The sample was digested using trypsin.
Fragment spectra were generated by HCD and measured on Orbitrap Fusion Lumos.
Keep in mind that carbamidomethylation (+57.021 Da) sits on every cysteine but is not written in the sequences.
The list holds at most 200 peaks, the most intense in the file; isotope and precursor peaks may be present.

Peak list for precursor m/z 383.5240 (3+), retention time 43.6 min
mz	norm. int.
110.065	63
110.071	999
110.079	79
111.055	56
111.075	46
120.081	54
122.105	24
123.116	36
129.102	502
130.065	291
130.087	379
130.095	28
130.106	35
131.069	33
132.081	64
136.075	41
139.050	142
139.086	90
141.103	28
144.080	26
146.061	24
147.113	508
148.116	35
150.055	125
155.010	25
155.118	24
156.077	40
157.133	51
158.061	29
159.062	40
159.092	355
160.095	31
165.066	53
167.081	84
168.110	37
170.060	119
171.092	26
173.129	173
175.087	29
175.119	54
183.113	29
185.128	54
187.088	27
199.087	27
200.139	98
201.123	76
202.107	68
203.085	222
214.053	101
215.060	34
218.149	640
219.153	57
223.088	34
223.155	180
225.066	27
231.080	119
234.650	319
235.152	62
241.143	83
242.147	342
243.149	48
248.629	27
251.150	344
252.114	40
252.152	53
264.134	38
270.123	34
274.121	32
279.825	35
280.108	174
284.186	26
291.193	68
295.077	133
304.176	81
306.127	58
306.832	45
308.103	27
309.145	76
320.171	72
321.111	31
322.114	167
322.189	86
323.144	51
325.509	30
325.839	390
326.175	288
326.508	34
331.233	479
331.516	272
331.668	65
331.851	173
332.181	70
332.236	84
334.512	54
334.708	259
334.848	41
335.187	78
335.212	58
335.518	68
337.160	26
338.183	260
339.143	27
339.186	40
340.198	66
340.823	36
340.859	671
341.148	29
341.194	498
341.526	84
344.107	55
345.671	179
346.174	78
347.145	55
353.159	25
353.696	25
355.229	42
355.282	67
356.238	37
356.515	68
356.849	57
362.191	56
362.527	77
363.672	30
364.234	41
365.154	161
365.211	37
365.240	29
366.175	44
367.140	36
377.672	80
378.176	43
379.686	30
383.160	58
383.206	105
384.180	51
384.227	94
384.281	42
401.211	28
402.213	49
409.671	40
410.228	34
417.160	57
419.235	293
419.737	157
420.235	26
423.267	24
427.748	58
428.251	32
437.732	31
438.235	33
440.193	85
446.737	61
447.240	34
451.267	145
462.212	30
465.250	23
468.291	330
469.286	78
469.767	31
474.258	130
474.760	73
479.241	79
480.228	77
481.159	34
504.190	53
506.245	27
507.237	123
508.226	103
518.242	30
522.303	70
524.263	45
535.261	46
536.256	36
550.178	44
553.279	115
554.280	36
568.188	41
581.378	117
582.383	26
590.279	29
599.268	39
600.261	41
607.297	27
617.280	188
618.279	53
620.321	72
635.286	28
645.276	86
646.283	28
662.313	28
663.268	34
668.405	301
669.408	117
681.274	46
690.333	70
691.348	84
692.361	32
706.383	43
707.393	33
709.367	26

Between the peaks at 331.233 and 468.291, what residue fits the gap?
Subtraction gives 137.058, which matches the residue mass of histidine (H) (137.059).

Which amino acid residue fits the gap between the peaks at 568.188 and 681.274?
Observed 113.086, residue mass 113.084, matched to leucine or isoleucine (L/I).

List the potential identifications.
M[Oxidation]M[Oxidation]WSLHIAK [99%]

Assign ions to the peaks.
147.113  y1 +K
218.149  y2 +A
331.233  y3 +I
468.291  y4 +H
234.650  y4++
581.378  y5 +L
291.193  y5++
668.405  y6 +S
334.708  y6++
427.748  y7++ +W
334.512  y8+++ +M[Oxidation]
295.077  b2 +M[Oxidation]M[Oxidation]
481.159  b3 +W
568.188  b4 +S
681.274  b5 +L
409.671  b6++ +H
129.102  y1-H2O
130.087  y1-NH3
200.139  y2-H2O
201.123  y2-NH3
451.267  y4-NH3
419.235  y7-NH3++
231.080  b2-CH4SO
417.160  b3-CH4SO
504.190  b4-CH4SO
550.178  b4-H2O
663.268  b5-H2O
362.191  precursor-CH4SO+++
320.171  int(SLH-H2O)
322.189  int(HIA)
338.183  int(SLH)
364.234  int(LHI)
524.263  int(WSLH)
110.071  imm(H)
159.092  imm(W)
111.075  imm(H) 13C
148.116  y1 13C
160.095  imm(W) 13C
219.153  y2 13C
235.152  y4++ 13C
334.848  y8+++ 13C
335.212  y6++ 13C
339.186  int(SLH) 13C
419.737  y7-NH3++ 13C
420.235  y7-NH3++ 13C2
428.251  y7++ 13C
582.383  y5 13C
669.408  y6 13C